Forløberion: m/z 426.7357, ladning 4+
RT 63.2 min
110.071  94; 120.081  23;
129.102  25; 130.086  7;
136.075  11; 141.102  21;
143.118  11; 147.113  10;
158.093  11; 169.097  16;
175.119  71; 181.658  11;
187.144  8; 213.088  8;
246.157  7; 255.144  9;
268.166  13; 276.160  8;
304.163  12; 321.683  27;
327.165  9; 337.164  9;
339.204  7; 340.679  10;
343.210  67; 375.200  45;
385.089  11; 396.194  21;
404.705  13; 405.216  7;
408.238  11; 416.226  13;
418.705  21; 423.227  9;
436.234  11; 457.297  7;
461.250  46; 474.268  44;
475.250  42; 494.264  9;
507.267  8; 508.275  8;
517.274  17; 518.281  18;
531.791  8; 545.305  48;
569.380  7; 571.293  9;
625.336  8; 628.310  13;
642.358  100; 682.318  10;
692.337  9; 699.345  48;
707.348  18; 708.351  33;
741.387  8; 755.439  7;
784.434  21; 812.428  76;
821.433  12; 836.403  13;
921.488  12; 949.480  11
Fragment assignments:
y1: 175.119
y2: 304.163
y3: 375.200
y4: 474.268
y5: 545.305
y6: 642.358
y6++: 321.683
y7: 755.439
b5: 628.310
b6: 741.387
b7: 812.428
b8: 949.480
b8++: 475.250
b9++: 531.791
y1-NH3: 158.093
y6-NH3: 625.336
a7: 784.434
a8: 921.488
internal PA-CO: 141.102
internal PA: 169.097
internal PAV: 268.166
internal PAVA: 339.204
H immonium: 110.071
Putative peptide: IQDRDLAHLPAVAER
Certainty: 99%
Close rivals: none close
Modifications: none
Calculated mass: 1702.9115 Da
Precursor error: +1.3 ppm
Backbone bonds with an ion: 10 of 14
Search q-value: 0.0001
Protein match: Probable transcriptional regulatory protein (Probably TetR-family) (Rv2506, O06169)
Residues: 122-136
Species: Mycobacterium tuberculosis
Order not fixed by the main ion series: I1-D5
Likely also present: GAAHVAAELIPAR, 3+, precursor 425.91. Ions: y2 246.157, b4 337.164, y3 343.210, b5 436.234, b6 507.267, y5 569.380, b8 707.348

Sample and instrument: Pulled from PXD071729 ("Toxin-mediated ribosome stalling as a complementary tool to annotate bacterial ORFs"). Taxon: Mycobacterium tuberculosis H37Rv. The peptides result from digestion with trypsin. Which instrument? Orbitrap Eclipse.